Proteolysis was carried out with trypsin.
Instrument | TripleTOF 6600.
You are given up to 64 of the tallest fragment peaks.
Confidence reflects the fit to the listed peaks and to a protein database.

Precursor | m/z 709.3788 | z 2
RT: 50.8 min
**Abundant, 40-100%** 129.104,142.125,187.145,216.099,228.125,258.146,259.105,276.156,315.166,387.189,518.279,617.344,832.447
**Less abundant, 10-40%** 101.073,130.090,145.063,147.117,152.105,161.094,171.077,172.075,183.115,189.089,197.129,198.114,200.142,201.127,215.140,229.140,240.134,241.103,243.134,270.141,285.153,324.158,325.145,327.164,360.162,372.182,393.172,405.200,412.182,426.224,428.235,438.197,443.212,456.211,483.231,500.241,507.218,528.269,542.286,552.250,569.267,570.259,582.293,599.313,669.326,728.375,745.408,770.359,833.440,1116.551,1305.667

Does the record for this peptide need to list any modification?
No reportable modification.

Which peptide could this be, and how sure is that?
ITSGNLSQVIEEK [confident, 99%]

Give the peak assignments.
y2: 276.156
y3: 405.200
y4: 518.279
y5: 617.344
y6: 745.408
y7: 832.447
b2: 215.140
y1-H2O: 129.104
y2-H2O: 258.146
y3-H2O: 387.189
y6-NH3: 728.375
b2-H2O: 197.129
b5-NH3: 456.211
a2: 187.145
internal SGN: 259.105
internal NLS: 315.166

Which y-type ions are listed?
y2, y3, y4, y5, y6 and y7.

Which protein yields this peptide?
Transaldolase (tal, Q8NQ64), residues 24 to 36.

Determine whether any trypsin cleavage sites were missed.
None were missed.

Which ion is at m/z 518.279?
m/z 518.279 represents y4, namely the last 4 residues (IEEK), charge 1+.